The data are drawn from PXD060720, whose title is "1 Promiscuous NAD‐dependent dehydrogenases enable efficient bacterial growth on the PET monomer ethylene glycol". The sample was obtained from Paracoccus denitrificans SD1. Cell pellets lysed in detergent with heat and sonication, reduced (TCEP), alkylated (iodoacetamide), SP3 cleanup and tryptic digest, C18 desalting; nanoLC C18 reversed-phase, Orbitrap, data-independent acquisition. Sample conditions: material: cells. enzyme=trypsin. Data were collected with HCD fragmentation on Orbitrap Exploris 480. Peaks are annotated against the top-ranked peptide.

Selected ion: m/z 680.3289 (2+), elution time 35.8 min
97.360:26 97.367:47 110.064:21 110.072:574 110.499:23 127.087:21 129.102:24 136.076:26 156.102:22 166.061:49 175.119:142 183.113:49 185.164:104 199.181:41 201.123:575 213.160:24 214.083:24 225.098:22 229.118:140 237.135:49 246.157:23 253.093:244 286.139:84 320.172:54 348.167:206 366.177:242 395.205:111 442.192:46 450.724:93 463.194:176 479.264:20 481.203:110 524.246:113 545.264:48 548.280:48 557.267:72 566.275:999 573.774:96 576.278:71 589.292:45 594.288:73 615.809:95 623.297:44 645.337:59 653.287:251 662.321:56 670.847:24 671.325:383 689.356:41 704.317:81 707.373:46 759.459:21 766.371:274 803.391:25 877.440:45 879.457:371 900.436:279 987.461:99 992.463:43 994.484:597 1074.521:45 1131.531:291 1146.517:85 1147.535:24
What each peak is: [(175.119, "y1 +R"), (395.205, "y3 +GY"), (524.246, "y4 +E"), (653.287, "y5 +E"), (766.371, "y6 +I"), (879.457, "y7 +L"), (994.484, "y8 +D"), (566.275, "y9 2+ +H"), (615.809, "y10 2+ +V"), (229.118, "b2 +EV"), (366.177, "b3 +H"), (481.203, "b4 +D"), (594.288, "b5 +L"), (707.373, "b6 +I"), (320.172, "y2-H2O"), (557.267, "y9-H2O 2+"), (348.167, "b3-H2O"), (463.194, "b4-H2O"), (576.278, "b5-H2O"), (689.356, "b6-H2O"), (201.123, "a2"), (671.325, "precursor-H2O 2+"), (225.098, "internal-HD-CO"), (237.135, "internal-VH"), (253.093, "internal-HD"), (479.264, "internal-HDLI"), (110.072, "imm. H"), (136.076, "imm. Y")]
Candidates, best first:
* EVHDLIEEGYR (confidence 99%)
Modified residues: none; Formula: C59H90N16O21; Precursor error: -2.5 ppm; Cleavages seen: 9 of 10; Source protein: ATP-dependent zinc metalloprotease FtsH (ftsH, A1AZV8); Protein positions: 547-557; Taxon: Paracoccus denitrificans
Further peaks fit a co-eluting peptide: DIGSSPVDDDIAR (2+), giving y2 246.157, b3 286.139, y5 589.292, y6 704.317, y7 803.391, y8 900.436, y11 1131.531